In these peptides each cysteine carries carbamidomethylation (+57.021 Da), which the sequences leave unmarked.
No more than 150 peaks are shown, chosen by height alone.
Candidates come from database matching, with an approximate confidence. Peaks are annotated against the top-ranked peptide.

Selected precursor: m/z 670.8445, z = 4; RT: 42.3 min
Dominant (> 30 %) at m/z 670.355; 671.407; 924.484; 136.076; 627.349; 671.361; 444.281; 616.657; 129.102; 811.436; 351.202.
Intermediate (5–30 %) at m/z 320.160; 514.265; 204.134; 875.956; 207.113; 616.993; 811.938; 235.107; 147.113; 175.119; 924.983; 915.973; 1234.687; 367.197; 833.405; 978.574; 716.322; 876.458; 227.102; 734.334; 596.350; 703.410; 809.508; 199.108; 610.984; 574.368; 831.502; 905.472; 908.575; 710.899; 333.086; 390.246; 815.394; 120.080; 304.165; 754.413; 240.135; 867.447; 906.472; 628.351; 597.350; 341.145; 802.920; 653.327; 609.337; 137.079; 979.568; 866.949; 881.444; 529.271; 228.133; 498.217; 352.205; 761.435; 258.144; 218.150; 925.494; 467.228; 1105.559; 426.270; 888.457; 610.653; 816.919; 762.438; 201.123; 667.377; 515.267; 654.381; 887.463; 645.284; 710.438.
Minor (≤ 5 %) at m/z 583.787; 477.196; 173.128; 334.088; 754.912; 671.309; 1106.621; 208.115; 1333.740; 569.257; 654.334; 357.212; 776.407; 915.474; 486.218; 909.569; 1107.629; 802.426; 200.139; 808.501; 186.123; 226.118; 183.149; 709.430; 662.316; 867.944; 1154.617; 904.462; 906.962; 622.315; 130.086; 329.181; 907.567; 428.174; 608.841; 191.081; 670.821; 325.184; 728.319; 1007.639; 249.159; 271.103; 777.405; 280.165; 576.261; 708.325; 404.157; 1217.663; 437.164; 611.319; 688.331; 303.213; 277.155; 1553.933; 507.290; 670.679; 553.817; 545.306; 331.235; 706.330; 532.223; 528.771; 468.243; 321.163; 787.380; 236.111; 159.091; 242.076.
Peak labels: 120.080: imm F, 175.119: y1, 240.135: b2-H2O, 258.144: b2, 303.213: y2, 329.181: KEA internal, 341.145: PEN internal, 390.246: y3, 428.174: PENS internal, 477.196: EEFA internal, 498.217: b4-H2O, 545.306: y9-NH3++, 553.817: y9++, 574.368: y5, 608.841: y10-H2O++, 609.337: y10-NH3++, 616.657: y16+++, 616.993: y16+++ 13C, 645.284: b5-H2O, 667.377: y11++, 703.410: y6, 710.899: y12++, 716.322: b6-H2O, 734.334: b6, 754.413: y13++, 754.912: y13++ 13C, 802.426: y14-H2O++, 802.920: y14-NH3++, 811.436: y14++, 811.938: y14++ 13C, 815.394: b7-H2O, 831.502: y7, 833.405: b7, 866.949: y15-H2O++, 867.447: y15-NH3++, 867.944: y15-NH3++ 13C, 875.956: y15++, 876.458: y15++ 13C, 915.474: y16-H2O++, 915.973: y16-NH3++, 924.484: y16++, 924.983: y16++ 13C, 978.574: y8, 1106.621: y9, 1107.629: y9 13C, 1217.663: y10-NH3, 1234.687: y10
Shortlist: {"EKEEFAVPENSSVQQFKEAISKR": 0.99}
Mods: none | Molecular formula: C117H186N32O40 | Error: -0.6 ppm | Cleavages seen: 17 of 22 | Protein's organism: Homo sapiens | Neutral mass: 2679.349 Da

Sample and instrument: Sampled organism(s): Homo sapiens. Experimental condition: clinical group: histologically normal; time: fetal; material: testis; extract: basic reversed-phase peptide fractionation; method: basic reversed-phase fractionation, LTQ Orbitrap Elite; fraction: 05. Proteolysis was carried out with trypsin. Note that fragmentation was by HCD.